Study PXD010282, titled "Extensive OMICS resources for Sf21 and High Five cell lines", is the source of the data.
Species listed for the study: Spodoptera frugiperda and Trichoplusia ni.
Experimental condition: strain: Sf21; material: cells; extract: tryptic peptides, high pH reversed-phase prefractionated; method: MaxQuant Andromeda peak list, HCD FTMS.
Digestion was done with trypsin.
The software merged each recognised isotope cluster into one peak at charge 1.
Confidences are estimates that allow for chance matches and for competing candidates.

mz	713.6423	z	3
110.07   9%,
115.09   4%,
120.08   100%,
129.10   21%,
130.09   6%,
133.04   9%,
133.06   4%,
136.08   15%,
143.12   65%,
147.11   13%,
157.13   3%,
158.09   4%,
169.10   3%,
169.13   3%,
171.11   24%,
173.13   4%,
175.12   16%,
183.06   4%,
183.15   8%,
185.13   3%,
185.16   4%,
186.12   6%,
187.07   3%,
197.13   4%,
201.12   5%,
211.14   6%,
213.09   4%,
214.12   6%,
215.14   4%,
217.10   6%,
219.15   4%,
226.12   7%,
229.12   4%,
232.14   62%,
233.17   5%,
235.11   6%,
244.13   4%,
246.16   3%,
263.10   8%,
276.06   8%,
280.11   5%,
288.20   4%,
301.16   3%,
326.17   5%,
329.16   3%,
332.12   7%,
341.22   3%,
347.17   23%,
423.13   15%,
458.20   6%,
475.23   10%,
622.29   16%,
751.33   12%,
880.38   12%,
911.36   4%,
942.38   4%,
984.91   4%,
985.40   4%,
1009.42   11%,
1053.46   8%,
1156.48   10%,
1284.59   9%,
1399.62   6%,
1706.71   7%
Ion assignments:
175.12  y1 +R
232.14  y2 +G
347.17  y3 +N(+0.98)
475.23  y4 +Q
622.29  y5 +F
751.33  y6 +E
880.38  y7 +E
1009.42  y8 +E
1156.48  y9 +F
1284.59  y10 +K
1399.62  y11 +D
1706.71  y13 +C(+57.02)F
911.36  y14^2 +D
984.91  y15^2 +F
171.11  b2 +AV
158.09  y1-NH3
329.16  y3-H2O
458.20  y4-NH3
143.12  a2
235.11  internal-FD-CO
244.13  internal-DK
263.10  internal-FD
276.06  internal-DC(+57.02)
423.13  internal-FDC(+57.02)
120.08  Imm-F
133.04  Imm-C(cam)
985.40  y15^2 M+1
Peptide call: AVFDC(+57.02)FDKFEEEFQN(+0.98)GR, secure
Molecular formula: C95H131N23O32S
Theoretical neutral mass: 2137.9051 Da
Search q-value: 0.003
Measured neutral mass: 2137.905 Da
Order not fixed by the main ion series: A1-V2, C5-F6